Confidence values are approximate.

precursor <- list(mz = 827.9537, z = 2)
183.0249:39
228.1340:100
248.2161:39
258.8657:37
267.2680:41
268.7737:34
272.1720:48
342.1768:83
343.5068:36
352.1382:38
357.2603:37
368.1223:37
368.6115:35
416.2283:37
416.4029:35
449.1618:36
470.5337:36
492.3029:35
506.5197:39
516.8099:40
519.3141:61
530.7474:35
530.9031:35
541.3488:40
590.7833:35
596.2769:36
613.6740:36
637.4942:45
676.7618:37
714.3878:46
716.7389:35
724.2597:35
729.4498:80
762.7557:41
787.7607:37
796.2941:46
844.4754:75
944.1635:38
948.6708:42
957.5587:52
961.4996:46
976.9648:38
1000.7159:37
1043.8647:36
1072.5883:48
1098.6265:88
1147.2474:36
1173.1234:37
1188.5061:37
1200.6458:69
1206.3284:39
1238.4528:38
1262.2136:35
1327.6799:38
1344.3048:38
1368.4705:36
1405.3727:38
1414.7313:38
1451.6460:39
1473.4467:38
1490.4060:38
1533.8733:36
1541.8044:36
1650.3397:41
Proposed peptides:
- INNLQDIDPLATLSK - very strong
Modifications: none; Formula: C72H123N19O25; Precursor mass error: -0.5 ppm; Intensity explained: 24%; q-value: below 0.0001; Residues whose order the peaks leave open: P9-L10, A11-K15
Peak annotations: {"y_5": 519.3141, "y_7": 729.4498, "y_8": 844.4754, "y_9": 957.5587, "y_10": 1072.5883, "y_11": 1200.6458, "y_13++": 714.3878, "y_14": 1541.8044, "b_2": 228.1340, "b_3": 342.1768}

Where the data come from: The sample was taken from Chlamydomonas reinhardtii. Protein digestion was performed with trypsin. Acquisition instrument: Orbitrap Fusion.